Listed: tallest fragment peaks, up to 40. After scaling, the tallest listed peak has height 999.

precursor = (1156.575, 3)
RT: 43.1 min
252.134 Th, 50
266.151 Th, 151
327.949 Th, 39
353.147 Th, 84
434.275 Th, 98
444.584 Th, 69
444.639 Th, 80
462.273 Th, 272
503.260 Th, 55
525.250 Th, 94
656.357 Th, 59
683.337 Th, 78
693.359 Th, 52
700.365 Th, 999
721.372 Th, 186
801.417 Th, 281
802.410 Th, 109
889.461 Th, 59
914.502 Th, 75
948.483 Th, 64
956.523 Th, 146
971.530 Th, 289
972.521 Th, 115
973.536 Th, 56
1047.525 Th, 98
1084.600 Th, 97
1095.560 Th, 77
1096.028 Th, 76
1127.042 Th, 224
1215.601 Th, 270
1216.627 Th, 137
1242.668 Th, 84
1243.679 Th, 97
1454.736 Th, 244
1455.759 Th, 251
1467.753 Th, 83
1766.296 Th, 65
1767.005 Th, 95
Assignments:
252.134,internal-PPG
266.151,internal-PPA
462.273,internal-PPAPV
525.250,b6
683.337,y6-17
700.365,y6
721.372,b8
801.417,y7
889.461,b10
914.502,y8
971.530,y9
1047.525,b12
1084.600,y10
1127.042,y22^2
1215.601,b14
1242.668,y12
1243.679,y12 M+1
1454.736,y14
First choice: GAMPPAPVPAGTPAPPGPATMM[Oxidation]PDGTLGLTPPTTER (45%); else GAMPPAPVPAGTPAPPGPATM[Oxidation]MPDGTLGLTPPTTER (40%)
From protein: Non-POU domain-containing octamer-binding protein (NONO, Q15233) | Location: 399-434 | Organism: Homo sapiens | Precursor neutral mass: 3466.703 Da

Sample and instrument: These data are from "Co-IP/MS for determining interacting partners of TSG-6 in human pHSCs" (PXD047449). Sample: Homo sapiens. Digestion enzyme: trypsin. Spectra from Orbitrap Fusion, fragmentation method HCD.